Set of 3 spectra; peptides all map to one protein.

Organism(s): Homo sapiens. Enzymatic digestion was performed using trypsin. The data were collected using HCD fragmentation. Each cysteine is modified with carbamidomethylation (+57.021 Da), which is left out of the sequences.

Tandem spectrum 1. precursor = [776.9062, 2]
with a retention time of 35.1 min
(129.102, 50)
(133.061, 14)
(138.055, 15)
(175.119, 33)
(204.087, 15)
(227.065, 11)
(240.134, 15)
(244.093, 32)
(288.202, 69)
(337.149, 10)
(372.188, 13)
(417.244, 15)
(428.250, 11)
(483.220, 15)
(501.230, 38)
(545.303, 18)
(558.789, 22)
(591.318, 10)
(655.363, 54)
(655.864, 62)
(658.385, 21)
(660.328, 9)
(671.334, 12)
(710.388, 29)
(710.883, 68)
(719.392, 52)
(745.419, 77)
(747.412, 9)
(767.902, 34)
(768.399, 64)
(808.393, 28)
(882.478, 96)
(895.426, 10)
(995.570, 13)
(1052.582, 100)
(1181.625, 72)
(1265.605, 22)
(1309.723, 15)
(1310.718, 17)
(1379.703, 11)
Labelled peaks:
mz,ion
175.119,y1
288.202,y2
417.244,y3
545.303,y4
658.385,y5
745.419,y6
882.478,y7
995.570,y8
1052.582,y9
1181.625,y10
591.318,y10^2+
1309.723,y11
655.363,y11^2+
719.392,y12^2+
244.093,b2
372.188,b3
501.230,b4
671.334,b6
808.393,b7
895.426,b8
1265.605,b11
710.388,y12-H2O^2+
710.883,y12-NH3^2+
227.065,b2-NH3
483.220,b4-H2O
767.902,precursor-H2O^2+
768.399,precursor-NH3^2+
428.250,int(KEGL)
655.864,y11^2+ isotope
1310.718,y11 isotope
Likeliest peptide: DQKEGLHSLQEIR - near certain, 99%

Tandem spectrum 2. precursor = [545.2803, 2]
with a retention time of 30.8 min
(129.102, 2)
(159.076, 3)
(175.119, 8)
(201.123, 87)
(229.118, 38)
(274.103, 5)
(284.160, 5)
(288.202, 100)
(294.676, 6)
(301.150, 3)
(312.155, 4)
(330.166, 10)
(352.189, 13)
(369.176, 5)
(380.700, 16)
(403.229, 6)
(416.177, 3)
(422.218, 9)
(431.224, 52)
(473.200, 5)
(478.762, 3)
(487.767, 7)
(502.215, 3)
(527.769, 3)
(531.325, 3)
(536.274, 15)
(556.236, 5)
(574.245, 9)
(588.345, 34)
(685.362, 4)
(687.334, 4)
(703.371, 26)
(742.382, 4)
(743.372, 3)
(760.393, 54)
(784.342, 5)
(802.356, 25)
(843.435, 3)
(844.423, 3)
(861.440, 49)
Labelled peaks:
mz,ion
175.119,y1
288.202,y2
403.229,y3
531.325,y4
588.345,y5
294.676,y5^2+
703.371,y6
352.189,y6^2+
760.393,y7
380.700,y7^2+
861.440,y8
431.224,y8^2+
487.767,y9^2+
229.118,b2
330.166,b3
502.215,b5
687.334,b7
802.356,b8
685.362,y6-H2O
742.382,y7-H2O
743.372,y7-NH3
843.435,y8-H2O
422.218,y8-H2O^2+
478.762,y9-H2O^2+
312.155,b3-H2O
369.176,b4-H2O
784.342,b8-H2O
201.123,a2
536.274,precursor-H2O^2+
159.076,int(TG)
274.103,int(TGN(deam))
301.150,int(N(deam)GK)
416.177,int(N(deam)GKD)
Likeliest peptide: DLTGN(deam)GKDLR - near certain, 99%

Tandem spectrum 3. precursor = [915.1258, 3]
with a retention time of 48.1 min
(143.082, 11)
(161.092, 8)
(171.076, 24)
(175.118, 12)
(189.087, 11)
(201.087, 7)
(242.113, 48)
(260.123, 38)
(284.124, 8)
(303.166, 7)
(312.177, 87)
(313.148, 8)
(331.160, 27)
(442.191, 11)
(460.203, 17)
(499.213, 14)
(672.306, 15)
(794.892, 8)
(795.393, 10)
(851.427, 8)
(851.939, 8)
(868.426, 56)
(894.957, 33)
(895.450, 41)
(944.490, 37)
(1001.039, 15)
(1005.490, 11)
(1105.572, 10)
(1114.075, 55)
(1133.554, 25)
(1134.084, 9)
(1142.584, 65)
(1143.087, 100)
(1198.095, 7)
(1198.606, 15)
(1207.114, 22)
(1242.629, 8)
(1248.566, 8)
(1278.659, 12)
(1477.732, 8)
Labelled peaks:
mz,ion
175.118,y1
312.177,y2
672.306,y6
868.426,y8
1005.490,y9
1133.554,y10
1248.566,y11
794.892,y14^2+
851.427,y15^2+
894.957,y16^2+
944.490,y17^2+
1001.039,y18^2+
1114.075,y20^2+
1142.584,y21^2+
1207.114,y22^2+
1242.629,y23^2+
189.087,b2
260.123,b3
331.160,b4
460.203,b5
1105.572,y20-NH3^2+
1134.084,y21-NH3^2+
1198.095,y22-H2O^2+
1198.606,y22-NH3^2+
171.076,b2-H2O
242.113,b3-H2O
313.148,b4-H2O
442.191,b5-H2O
499.213,b6-H2O
161.092,a2
303.166,a4
143.082,int(AA)
201.087,int(AE)
284.124,int(EGP)
795.393,y14^2+ isotope
1143.087,y21^2+ isotope
Likeliest peptide: TSAAEGPELVSLQVLDQHPVGTSDHR - near certain, 99%

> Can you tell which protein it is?
MHC class I polypeptide-related sequence A (MICA, Q29983).

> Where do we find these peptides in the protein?
DLTGNGKDLR (88-97), DQKEGLHSLQEIR (105-117), TSAAEGPELVSLQVLDQHPVGTSDHR (335-360).

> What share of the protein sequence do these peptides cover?
49 of 383 residues; coverage 13%.